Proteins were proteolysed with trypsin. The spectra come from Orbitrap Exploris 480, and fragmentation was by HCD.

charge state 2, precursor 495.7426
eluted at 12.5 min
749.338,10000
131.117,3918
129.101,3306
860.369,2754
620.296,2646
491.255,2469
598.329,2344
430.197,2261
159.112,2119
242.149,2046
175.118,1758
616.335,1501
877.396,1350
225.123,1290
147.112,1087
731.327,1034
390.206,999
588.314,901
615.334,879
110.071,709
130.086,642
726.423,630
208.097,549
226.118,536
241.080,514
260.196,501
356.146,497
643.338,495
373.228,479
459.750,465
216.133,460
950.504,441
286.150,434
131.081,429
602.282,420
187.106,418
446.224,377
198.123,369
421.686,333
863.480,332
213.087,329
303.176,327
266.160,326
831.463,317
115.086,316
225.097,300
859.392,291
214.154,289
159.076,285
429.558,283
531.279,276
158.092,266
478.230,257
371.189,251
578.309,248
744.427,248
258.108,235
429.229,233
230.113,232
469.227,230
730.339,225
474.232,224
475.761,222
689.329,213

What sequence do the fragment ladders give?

Neutral mass 989.471 Da (precursor m/z 495.7426, 2+).

y series read C-terminus first; origin at water plus a proton (19.018):
y1 175.118: +156.100 = R
y2 303.176: +128.058 = Q
y3 390.206: +87.030 = S
y4 491.255: +101.049 = T
y5 620.296: +129.041 = E
y6 749.338: +129.042 = E
y7 877.396: +128.058 = Q
Remaining mass between the last y ion and MH+: 113.08 = L/I

Reading from the N-terminal end, the b series starts at a proton (1.007):
b2 242.149: +241.142 = a gap, perhaps L/I + Q
b3 371.189: +129.040 = E

The peptide comes out as LQEETSQR, calculated mass 989.478 Da. These steps cannot tell L from I.

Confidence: very high, 99%
Ion assignments: 158.09 [y1-NH3] | 175.12 [y1] | 214.15 [a2] | 225.12 [b2-NH3] | 230.11 [internal QE-CO] | 242.15 [b2] | 258.11 [internal QE] | 286.15 [y2-NH3] | 303.18 [y2] | 371.19 [b3] | 390.21 [y3] | 430.20 [y7-H2O(2+)] | 474.23 [y4-NH3] | 491.26 [y4] | 602.28 [y5-H2O] | 620.30 [y5] | 731.33 [y6-H2O] | 749.34 [y6] | 859.39 [y7-H2O] | 860.37 [y7-NH3] | 877.40 [y7]